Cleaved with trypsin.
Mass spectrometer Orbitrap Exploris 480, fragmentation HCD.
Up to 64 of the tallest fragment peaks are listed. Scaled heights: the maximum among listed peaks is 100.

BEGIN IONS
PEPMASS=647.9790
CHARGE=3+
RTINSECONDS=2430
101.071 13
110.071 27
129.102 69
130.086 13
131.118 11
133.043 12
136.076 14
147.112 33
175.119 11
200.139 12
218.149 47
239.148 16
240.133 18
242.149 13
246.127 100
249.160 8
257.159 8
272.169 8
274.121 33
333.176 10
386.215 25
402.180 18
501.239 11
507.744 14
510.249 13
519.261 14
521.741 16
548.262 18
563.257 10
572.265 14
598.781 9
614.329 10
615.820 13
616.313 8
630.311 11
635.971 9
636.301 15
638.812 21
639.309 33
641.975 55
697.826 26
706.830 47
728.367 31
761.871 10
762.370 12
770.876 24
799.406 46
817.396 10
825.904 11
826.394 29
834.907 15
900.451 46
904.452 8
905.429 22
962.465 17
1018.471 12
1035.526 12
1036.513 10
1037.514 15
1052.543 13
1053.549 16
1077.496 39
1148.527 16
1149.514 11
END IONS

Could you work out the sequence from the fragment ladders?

The 3+ precursor at m/z 647.9790 corresponds to a neutral mass of 1940.915 Da.

Reading the y ions from the C-terminus, with water plus a proton (19.018) as the start:
y1 175.119: +156.101 = R
y2 272.169: +97.050 = P
y3 386.215: +114.046 = N
y4 501.239: +115.024 = D
y5 614.329: +113.090 = L/I
y6 728.367: +114.038 = N
y7 799.406: +71.039 = A
y8 900.451: +101.045 = T
y9 1037.514: +137.063 = H
From the last y ion up to MH+: 904.41 = a gap, not read here

Starting from a proton (1.007), the b series reads from the N-terminus:
b2 274.121: +273.114 = possibly C(+57.02) + L/I, or S + W (order not shown)
b3 402.180: +128.059 = Q

Given the precursor mass, the b ion at 402.180 and the y ion at 1037.514 break bonds that are 503.24 apart: a gap, not read here

These steps get as far as <273.114>Q<503.24>HTANLDNPR, leaving the gaps open. L stands for leucine or isoleucine, which have the same mass.

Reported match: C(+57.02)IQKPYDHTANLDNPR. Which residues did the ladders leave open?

C(+57.02)I weighs 273.115, for the gap of 273.114.
KPYD weighs 503.238, for the gap of 503.24.
The peptide's calculated mass is 1940.916 Da.

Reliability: 0.99
Fragment annotation:
imm(Q) 101.071
imm(H) 110.071
a1 133.043
imm(Y) 136.076
y1 175.119
internal IQ 242.149
a2 246.127
internal QK 257.159
y2 272.169
b2 274.121
y3 386.215
b3 402.180
y4 501.239
y9-H2O++ 510.249
y9++ 519.261
b8++ 521.741
b9-H2O++ 563.257
b9++ 572.265
b10-H2O++ 598.781
y5 614.329
precursor-H2O+++ 641.975
y12-H2O++ 697.826
y12++ 706.830
y6 728.367
y13-H2O++ 761.871
y13-NH3++ 762.370
y13++ 770.876
y7 799.406
y14-H2O++ 825.904
y14-NH3++ 826.394
y14++ 834.907
y8 900.451
y9 1037.514